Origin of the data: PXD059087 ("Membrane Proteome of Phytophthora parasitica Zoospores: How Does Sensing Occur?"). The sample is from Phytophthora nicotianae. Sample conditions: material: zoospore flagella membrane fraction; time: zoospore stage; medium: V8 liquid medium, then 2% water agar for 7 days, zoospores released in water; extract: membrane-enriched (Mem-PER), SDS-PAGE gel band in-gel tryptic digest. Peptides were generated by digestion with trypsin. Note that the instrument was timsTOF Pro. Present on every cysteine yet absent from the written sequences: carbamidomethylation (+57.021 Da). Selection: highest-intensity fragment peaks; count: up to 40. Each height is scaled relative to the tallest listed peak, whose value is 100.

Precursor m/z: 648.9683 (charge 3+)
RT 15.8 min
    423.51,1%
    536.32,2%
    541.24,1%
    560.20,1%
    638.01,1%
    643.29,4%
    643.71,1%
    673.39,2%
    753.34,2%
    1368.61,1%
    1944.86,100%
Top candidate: [Gln->pyro-Glu]-QSIQHEEYNCHVYVR
Estimated probability: 0.90
Chemical formula: C84H121N25O27S; Calculated mass: 1943.8584 Da; Share of listed intensity explained: 95%; Backbone bonds with an ion: 4 of 14; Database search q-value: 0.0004; Organism: Phytophthora nicotianae; Precursor neutral mass: 1943.883 Da; Stretches of unproven order: Q1-Q4, E6-C10, V12-R15
Assigned peaks:
    423.51,1% <unassigned>
    536.32,2% <y4>
    541.24,1% <unassigned>
    560.20,1% <unassigned>
    638.01,1% <unassigned>
    643.29,4% <precursor-NH3+++>
    643.71,1% <unassigned>
    673.39,2% <y5>
    753.34,2% <y11++>
    1368.61,1% <y10>
    1944.86,100% <precursor>